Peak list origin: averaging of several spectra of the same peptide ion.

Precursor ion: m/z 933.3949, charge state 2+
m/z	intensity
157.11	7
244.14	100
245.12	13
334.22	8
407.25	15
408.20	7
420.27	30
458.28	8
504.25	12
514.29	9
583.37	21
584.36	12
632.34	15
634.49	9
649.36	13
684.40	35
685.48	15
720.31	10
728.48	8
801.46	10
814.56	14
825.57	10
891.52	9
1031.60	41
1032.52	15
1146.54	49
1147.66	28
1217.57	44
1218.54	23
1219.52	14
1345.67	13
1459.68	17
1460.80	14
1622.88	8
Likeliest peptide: DQYNQADFAETYSDAK
Probability correct: 0.99
PTMs: none
Chemical formula: C80H112N20O32
Monoisotopic mass: 1864.7752 Da
Share of listed intensity explained: 79%
Residues whose order the peaks leave open: D1-Q2, F8-E10, S13-K16
Peaks accounted for:
  244.14 b2
  407.25 b3
  420.27 y4
  504.25 b4-NH3
  583.37 y5
  632.34 b5-NH3
  649.36 b5
  684.40 y6
  685.48 y6 M+1
  720.31 b6
  1031.60 y9
  1032.52 y9 M+1
  1146.54 y10
  1147.66 y10 M+1
  1217.57 y11
  1218.54 y11 M+1
  1345.67 y12
  1459.68 y13
  1460.80 y13 M+1
  1622.88 y14

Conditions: The sample was taken from Zea mays. Spectra were acquired by HCD fragmentation. Low-resolution MS/MS; allow 0.5 m/z on fragment masses.